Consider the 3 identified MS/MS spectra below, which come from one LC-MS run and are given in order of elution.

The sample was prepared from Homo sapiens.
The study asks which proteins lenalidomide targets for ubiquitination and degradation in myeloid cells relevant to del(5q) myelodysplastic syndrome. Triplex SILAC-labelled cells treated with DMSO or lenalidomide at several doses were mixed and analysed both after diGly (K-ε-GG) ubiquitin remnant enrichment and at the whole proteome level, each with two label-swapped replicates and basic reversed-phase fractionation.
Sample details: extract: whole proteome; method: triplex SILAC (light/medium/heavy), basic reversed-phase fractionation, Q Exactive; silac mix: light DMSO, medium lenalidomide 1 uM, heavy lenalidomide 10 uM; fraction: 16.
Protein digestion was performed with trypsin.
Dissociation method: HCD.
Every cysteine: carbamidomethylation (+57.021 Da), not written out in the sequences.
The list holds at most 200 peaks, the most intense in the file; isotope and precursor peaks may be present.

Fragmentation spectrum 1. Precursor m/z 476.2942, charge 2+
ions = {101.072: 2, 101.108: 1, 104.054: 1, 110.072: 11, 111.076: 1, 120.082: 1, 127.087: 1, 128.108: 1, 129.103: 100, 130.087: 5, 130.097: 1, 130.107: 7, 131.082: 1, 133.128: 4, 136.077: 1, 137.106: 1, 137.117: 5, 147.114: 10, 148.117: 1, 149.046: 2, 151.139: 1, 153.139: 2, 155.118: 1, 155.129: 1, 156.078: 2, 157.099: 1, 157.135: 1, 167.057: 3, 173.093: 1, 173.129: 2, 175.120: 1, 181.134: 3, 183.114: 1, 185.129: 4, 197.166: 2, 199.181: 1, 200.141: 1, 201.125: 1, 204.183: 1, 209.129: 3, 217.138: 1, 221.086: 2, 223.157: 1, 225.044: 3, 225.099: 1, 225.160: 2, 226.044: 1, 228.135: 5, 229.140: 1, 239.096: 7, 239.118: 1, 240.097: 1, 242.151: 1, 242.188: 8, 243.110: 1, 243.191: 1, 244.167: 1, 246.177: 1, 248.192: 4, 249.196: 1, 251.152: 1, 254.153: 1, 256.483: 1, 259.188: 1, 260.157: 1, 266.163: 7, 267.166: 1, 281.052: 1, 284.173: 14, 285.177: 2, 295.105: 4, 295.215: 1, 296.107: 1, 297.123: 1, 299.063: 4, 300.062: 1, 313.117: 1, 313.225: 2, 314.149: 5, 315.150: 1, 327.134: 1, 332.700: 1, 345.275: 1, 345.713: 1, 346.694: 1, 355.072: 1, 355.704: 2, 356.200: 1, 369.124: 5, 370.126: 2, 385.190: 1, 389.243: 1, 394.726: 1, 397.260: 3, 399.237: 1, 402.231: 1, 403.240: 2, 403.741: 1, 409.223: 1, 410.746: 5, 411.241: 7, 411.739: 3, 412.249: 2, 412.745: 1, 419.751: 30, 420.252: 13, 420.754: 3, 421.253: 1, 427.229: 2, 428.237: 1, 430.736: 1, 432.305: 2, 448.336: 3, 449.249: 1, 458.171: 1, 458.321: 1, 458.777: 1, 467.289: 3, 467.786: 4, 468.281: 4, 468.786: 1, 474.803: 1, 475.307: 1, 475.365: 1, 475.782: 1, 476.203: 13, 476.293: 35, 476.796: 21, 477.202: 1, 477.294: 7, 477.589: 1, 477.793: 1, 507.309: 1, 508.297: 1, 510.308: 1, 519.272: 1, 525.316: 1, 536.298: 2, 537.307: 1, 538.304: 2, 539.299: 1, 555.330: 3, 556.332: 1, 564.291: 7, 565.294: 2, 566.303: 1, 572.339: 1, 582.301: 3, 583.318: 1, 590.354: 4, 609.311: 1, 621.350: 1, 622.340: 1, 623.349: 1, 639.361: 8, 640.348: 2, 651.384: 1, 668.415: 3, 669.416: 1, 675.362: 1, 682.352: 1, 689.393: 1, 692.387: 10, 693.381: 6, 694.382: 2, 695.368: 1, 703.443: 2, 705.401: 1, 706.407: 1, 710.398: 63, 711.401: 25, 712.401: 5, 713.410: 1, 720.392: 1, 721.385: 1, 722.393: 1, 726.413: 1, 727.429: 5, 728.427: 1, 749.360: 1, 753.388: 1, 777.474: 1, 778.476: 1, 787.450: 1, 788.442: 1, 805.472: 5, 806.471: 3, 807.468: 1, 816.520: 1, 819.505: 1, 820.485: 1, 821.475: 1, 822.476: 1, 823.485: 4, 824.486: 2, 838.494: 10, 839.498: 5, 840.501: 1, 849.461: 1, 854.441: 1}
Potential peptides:
* IKANQIHK | confident, 99%
Theoretical neutral mass: 950.5661 Da
Error: +8.1 ppm
Explained intensity: 69%
Protein: E3 ubiquitin-protein ligase BRE1B (RNF40, O75150)
Peak labels: 101.072 (imm(Q)) | 101.108 (imm(K)) | 110.072 (imm(H)) | 111.076 (imm(H) M+1) | 129.103 (y1-H2O) | 130.087 (y1-NH3) | 130.107 (y1-H2O M+1) | 147.114 (y1) | 148.117 (y1 M+1) | 200.141 (int KA) | 223.157 (int IH-CO) | 225.160 (b2-NH3) | 242.151 (int QI) | 242.188 (b2) | 243.110 (int NQ) | 243.191 (b2 M+1) | 251.152 (int IH) | 266.163 (y2-H2O) | 267.166 (y2-H2O M+1) | 284.173 (y2) | 285.177 (y2 M+1) | 295.215 (b3-H2O) | 313.225 (b3) | 314.149 (int ANQ) | 315.150 (int ANQ M+1) | 355.704 (y6^2) | 394.726 (b7-NH3^2) | 397.260 (y3) | 403.240 (b7^2) | 403.741 (b7^2 M+1) | 411.241 (y7-NH3^2) | 411.739 (y7-NH3^2 M+1) | 419.751 (y7^2) | 420.252 (y7^2 M+1) | 420.754 (y7^2 M+2) | 421.253 (y7^2 M+3) | 427.229 (int ANQI) | 467.289 (precursor-H2O^2) | 476.293 (precursor^2) | 476.796 (precursor^2 M+1) | 477.294 (precursor^2 M+2) | 477.793 (precursor^2 M+3) | 507.309 (y4-H2O) | 525.316 (y4) | 538.304 (b5-NH3) | 555.330 (b5) | 556.332 (b5 M+1) | 622.340 (y5-NH3) | 623.349 (y5-NH3 M+1) | 639.361 (y5) | 651.384 (b6-NH3) | 668.415 (b6) | 669.416 (b6 M+1) | 710.398 (y6) | 711.401 (y6 M+1) | 712.401 (y6 M+2) | 713.410 (y6 M+3) | 777.474 (a7) | 778.476 (a7 M+1) | 788.442 (b7-NH3) | 805.472 (b7) | 806.471 (b7 M+1) | 807.468 (b7 M+2) | 821.475 (y7-NH3) | 822.476 (y7-NH3 M+1) | 838.494 (y7) | 839.498 (y7 M+1) | 840.501 (y7 M+2)

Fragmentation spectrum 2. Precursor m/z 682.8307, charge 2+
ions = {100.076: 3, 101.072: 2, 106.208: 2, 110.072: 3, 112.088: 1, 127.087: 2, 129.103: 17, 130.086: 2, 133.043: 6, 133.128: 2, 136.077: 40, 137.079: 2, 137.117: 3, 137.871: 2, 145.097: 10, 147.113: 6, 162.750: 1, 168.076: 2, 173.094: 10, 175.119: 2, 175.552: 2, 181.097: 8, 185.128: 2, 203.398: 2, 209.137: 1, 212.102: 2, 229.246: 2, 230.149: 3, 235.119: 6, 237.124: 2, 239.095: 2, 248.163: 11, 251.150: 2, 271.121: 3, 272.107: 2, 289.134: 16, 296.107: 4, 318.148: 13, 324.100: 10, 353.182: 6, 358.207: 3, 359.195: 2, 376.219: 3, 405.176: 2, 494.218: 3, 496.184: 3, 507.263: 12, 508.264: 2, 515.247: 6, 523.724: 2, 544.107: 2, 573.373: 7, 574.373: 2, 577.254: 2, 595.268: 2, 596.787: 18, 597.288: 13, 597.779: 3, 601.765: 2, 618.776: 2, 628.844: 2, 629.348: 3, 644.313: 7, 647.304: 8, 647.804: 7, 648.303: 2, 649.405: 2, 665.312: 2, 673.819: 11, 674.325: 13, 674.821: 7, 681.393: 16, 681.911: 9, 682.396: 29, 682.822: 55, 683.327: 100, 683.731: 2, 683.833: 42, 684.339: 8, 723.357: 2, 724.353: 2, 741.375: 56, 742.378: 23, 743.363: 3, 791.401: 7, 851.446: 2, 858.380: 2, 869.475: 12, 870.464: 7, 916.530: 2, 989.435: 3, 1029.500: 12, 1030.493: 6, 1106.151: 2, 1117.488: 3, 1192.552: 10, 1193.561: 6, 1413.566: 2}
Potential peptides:
* ATYCKPHMQTK | confident, 99%
Theoretical neutral mass: 1363.6377 Da
Error: +6.7 ppm
Explained intensity: 52%
Protein: Zinc finger MYM-type protein 2 (ZMYM2, Q9UBW7)
Peak labels: 101.072 (imm(Q)) | 110.072 (imm(H)) | 129.103 (y1-H2O) | 130.086 (y1-NH3) | 133.043 (imm(C(cam))) | 136.077 (imm(Y)) | 137.079 (imm(Y) M+1) | 145.097 (a2) | 147.113 (y1) | 173.094 (b2) | 230.149 (y2-H2O) | 235.119 (int PH) | 248.163 (y2) | 289.134 (int CK) | 296.107 (int YC-CO) | 318.148 (b3-H2O) | 324.100 (int YC) | 358.207 (y3-H2O) | 359.195 (y3-NH3) | 376.219 (y3) | 494.218 (int PHMQ) | 496.184 (b4) | 507.263 (y4) | 508.264 (y4 M+1) | 515.247 (y8^2) | 595.268 (int PHMQT) | 596.787 (y9^2) | 597.288 (y9^2 M+1) | 644.313 (y5) | 647.304 (y10^2) | 647.804 (y10^2 M+1) | 648.303 (y10^2 M+2) | 673.819 (precursor-H2O^2) | 674.325 (precursor-NH3^2) | 674.821 (precursor-NH3^2 M+1) | 723.357 (y6-H2O) | 741.375 (y6) | 742.378 (y6 M+1) | 851.446 (y7-H2O) | 858.380 (b7) | 869.475 (y7) | 989.435 (b8) | 1029.500 (y8) | 1117.488 (b9) | 1192.552 (y9) | 1193.561 (y9 M+1)

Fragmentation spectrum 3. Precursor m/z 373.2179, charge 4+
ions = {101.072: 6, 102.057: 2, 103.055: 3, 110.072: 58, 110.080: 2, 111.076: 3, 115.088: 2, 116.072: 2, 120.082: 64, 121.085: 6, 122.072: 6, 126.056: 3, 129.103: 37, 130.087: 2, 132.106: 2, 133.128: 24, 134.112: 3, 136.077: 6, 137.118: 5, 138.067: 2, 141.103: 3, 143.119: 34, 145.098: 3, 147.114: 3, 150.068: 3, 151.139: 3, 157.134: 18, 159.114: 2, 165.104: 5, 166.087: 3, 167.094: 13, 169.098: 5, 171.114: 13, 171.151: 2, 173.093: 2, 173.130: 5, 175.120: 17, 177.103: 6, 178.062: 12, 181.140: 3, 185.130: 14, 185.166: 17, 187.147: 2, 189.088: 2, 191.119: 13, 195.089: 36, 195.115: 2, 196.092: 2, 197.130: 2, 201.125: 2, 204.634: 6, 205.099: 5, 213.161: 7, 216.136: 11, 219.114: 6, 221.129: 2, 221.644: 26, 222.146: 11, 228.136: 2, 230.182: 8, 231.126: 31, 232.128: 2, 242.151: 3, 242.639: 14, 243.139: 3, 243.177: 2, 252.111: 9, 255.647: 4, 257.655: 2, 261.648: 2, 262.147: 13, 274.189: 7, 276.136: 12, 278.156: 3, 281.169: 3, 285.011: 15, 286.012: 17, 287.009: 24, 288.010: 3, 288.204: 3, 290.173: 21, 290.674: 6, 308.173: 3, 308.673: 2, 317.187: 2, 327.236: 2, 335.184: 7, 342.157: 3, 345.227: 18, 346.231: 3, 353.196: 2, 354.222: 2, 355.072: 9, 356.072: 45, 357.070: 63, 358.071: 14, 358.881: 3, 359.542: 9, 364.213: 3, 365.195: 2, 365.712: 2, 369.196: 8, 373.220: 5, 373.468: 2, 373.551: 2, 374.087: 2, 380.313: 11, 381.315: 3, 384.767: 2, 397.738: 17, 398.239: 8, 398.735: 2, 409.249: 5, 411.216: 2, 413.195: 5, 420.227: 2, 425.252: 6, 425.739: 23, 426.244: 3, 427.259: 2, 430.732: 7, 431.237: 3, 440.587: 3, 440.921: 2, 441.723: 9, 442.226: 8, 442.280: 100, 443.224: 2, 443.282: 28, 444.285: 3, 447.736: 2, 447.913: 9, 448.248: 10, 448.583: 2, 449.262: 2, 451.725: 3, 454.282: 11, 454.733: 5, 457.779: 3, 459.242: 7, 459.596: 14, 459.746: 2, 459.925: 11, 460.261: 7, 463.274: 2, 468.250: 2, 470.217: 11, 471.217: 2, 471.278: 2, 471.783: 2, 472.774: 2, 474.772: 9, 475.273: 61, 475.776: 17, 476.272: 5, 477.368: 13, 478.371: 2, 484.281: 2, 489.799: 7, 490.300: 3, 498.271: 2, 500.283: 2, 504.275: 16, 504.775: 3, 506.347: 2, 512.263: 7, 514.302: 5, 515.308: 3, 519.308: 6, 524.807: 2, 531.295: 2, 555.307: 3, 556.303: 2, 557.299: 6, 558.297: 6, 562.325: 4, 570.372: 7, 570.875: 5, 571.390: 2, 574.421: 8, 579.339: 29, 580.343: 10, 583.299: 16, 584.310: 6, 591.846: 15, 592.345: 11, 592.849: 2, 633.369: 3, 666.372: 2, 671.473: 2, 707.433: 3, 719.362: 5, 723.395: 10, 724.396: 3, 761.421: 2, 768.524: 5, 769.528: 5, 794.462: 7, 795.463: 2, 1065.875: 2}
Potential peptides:
* IGHGFALSKHPAVR | confident, 99%
Theoretical neutral mass: 1488.8314 Da
Error: +7.5 ppm
Explained intensity: 38%
Protein: Adenosine deaminase 2 (ADA2, Q9NZK5)
Peak labels: 110.072 (imm(H)) | 111.076 (imm(H) M+1) | 120.082 (imm(F)) | 121.085 (imm(F) M+1) | 143.119 (a2) | 171.114 (b2) | 175.120 (y1) | 221.644 (y4^2) | 222.146 (y4^2 M+1) | 252.111 (int GHG) | 274.189 (y2) | 276.136 (int GFA) | 290.173 (y5^2) | 290.674 (y5^2 M+1) | 308.173 (b3) | 335.184 (int SKH-H2O) | 342.157 (int HGF) | 345.227 (y3) | 346.231 (y3 M+1) | 353.196 (int SKH) | 354.222 (y6^2) | 365.195 (b4) | 373.220 (precursor^4) | 373.468 (precursor^4 M+1) | 397.738 (y7^2) | 398.239 (y7^2 M+1) | 413.195 (int HGFA) | 425.252 (y4-NH3) | 440.587 (y12^3) | 440.921 (y12^3 M+1) | 442.280 (y4) | 443.282 (y4 M+1) | 444.285 (y4 M+2) | 454.282 (y8^2) | 459.596 (y13^3) | 489.799 (y9^2) | 490.300 (y9^2 M+1) | 512.263 (b5) | 555.307 (a6) | 579.339 (y5) | 580.343 (y5 M+1) | 583.299 (b6) | 591.846 (y11^2) | 592.345 (y11^2 M+1) | 592.849 (y11^2 M+2) | 707.433 (y6) | 794.462 (y7) | 795.463 (y7 M+1)